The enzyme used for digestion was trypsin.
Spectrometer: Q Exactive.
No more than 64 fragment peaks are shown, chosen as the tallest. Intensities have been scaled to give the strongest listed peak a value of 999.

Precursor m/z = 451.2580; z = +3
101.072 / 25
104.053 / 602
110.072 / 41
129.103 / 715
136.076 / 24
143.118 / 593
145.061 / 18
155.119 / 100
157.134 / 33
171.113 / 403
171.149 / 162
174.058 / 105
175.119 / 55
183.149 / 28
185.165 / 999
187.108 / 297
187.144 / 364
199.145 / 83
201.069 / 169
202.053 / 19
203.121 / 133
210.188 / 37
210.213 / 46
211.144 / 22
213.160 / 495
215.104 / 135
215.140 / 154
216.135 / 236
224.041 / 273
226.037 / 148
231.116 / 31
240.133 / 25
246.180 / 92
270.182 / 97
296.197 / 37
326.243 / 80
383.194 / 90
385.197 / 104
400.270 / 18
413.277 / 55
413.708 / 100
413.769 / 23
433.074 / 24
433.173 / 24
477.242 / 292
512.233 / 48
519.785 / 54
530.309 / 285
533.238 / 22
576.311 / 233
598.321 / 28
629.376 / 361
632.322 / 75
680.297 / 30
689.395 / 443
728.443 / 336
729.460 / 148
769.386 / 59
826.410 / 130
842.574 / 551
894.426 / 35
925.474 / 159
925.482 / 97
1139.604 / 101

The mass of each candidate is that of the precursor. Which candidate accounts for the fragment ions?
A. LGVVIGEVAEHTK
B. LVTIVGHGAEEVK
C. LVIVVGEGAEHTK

Candidate B.

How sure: 0.99
Marked peaks:
- 185.165: a2
- 129.103: y1-H2O
- 213.160: b2
- 925.474: y9
- 826.410: y8
- 385.197: y7^2
- 1139.604: y11
- 413.708: y8^2
- 270.182: IVG internal
- 246.180: y2
- 632.322: y6
- 769.386: y7
- 413.277: VTIV internal
- 519.785: y10^2
- 110.072: imm(H)
- 296.197: b3-H2O